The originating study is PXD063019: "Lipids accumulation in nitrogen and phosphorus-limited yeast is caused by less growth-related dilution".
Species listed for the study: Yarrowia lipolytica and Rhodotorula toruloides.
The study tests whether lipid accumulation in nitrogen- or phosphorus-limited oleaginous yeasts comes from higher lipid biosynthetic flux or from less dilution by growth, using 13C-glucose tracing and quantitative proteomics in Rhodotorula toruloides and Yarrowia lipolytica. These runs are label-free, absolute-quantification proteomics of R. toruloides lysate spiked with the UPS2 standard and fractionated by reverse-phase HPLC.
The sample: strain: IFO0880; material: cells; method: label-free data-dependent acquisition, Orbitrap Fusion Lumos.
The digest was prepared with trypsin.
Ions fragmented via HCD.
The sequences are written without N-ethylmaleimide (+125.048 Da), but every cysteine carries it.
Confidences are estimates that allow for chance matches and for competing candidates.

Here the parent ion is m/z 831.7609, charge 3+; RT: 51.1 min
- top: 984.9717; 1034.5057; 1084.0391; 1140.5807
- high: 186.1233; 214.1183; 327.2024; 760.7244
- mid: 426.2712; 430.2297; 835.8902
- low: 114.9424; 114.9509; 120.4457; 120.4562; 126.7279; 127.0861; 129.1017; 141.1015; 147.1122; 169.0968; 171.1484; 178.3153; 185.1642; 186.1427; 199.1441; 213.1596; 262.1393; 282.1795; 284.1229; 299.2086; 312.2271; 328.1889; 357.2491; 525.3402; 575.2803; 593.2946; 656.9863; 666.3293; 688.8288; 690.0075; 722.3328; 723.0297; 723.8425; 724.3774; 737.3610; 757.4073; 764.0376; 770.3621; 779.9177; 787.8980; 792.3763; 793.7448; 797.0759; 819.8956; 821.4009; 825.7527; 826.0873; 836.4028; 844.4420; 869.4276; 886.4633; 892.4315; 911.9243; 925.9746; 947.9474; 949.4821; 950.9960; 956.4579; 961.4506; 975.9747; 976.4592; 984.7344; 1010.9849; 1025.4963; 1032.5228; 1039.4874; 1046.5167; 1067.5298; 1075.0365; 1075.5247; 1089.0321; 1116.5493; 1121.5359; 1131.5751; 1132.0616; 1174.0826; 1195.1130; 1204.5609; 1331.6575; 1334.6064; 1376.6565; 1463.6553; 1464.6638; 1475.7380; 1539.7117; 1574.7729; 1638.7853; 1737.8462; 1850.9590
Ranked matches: {"NVIVVGQLSHDREPQVEYPADK": "high, 99%"}
Molecular formula: C109H173N31O36
Calculated monoisotopic mass: 2492.2660 Da
Precursor mass error: -2.0 ppm
Share of listed intensity explained: 85%
Bonds covered: 18 of 21
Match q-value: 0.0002
Stretches of unproven order: R12-E13, P14-Q15, P19-A20
Peak annotations: y1-H2O at 129.1017, internal PA-CO at 141.1015, y1 at 147.1122, internal PA at 169.0968, internal VV-CO at 171.1484, internal VI-CO at 185.1642, a2 at 186.1233, internal VV at 199.1441, internal VI at 213.1596, b2 at 214.1183, y2 at 262.1393, internal PAD at 284.1229, a3 at 299.2086, internal VIV at 312.2271, b3 at 327.2024, b4 at 426.2712, y4 at 430.2297, b5 at 525.3402, y5-H2O at 575.2803, y5 at 593.2946, y11++ at 666.3293, y6 at 722.3328, y19+++ at 723.0297, y12++ at 723.8425, b13++ at 724.3774, y20+++ at 760.7244, y13++ at 792.3763, y21+++ at 793.7448, y7 at 821.4009, prec-H2O+++ at 825.7527, prec-NH3+++ at 826.0873, y14++ at 835.8902, y15++ at 892.4315, y16-NH3++ at 947.9474, b17++ at 950.9960, y16++ at 956.4579, y17-H2O++ at 975.9747, y17-NH3++ at 976.4592, y17++ at 984.9717, y18-H2O++ at 1025.4963, b18++ at 1032.5228, y18++ at 1034.5057, y9 at 1046.5167, y19-H2O++ at 1075.0365, y19-NH3++ at 1075.5247, y19++ at 1084.0391, y20-H2O++ at 1131.5751, y20-NH3++ at 1132.0616, y20++ at 1140.5807, b21++ at 1174.0826, y11 at 1331.6575